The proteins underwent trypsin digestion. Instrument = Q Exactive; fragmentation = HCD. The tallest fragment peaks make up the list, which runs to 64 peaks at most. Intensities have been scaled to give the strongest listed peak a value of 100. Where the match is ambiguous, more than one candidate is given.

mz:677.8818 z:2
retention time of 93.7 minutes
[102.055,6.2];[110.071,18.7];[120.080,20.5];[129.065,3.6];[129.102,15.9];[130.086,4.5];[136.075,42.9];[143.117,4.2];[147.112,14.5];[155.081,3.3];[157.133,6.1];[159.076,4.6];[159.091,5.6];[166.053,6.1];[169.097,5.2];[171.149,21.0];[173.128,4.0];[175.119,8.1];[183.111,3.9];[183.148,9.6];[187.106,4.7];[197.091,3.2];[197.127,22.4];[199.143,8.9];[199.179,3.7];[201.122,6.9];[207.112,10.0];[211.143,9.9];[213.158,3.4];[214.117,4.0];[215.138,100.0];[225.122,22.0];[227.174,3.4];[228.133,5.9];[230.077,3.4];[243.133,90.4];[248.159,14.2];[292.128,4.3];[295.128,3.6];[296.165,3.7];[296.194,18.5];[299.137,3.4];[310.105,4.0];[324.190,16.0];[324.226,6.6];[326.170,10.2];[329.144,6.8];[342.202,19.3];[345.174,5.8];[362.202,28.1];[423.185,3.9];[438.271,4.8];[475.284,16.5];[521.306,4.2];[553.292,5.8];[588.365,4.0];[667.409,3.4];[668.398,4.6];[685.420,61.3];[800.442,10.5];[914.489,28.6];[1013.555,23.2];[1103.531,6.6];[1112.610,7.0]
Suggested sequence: ELVVNDPLLNTK
Match probability: 0.99
Could also be: n/a
Monoisotopic mass: 1353.7504 Da
Backbone bonds with an ion: 10 of 11
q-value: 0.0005
Order taken from the database: E1-L2
Fragment matches:
102.055	a1
129.102	y1-H2O
130.086	y1-NH3
147.112	y1
171.149	int(VV-CO)
183.148	int(PL-CO)
199.143	int(VV)
199.179	int(LL-CO)
211.143	int(PL)
213.158	int(LV)
214.117	int(VN)
215.138	a2
225.122	b2-H2O
227.174	int(LL)
228.133	int(LN)
230.077	int(ND)
243.133	b2
248.159	y2
324.190	b3-H2O
324.226	int(PLL)
326.170	int(DPL)
329.144	int(VND)
342.202	b3
345.174	y3-NH3
362.202	y3
438.271	int(PLLN)
475.284	y4
588.365	y5
667.409	y6-H2O
668.398	y6-NH3
685.420	y6
800.442	y7
914.489	y8
1013.555	y9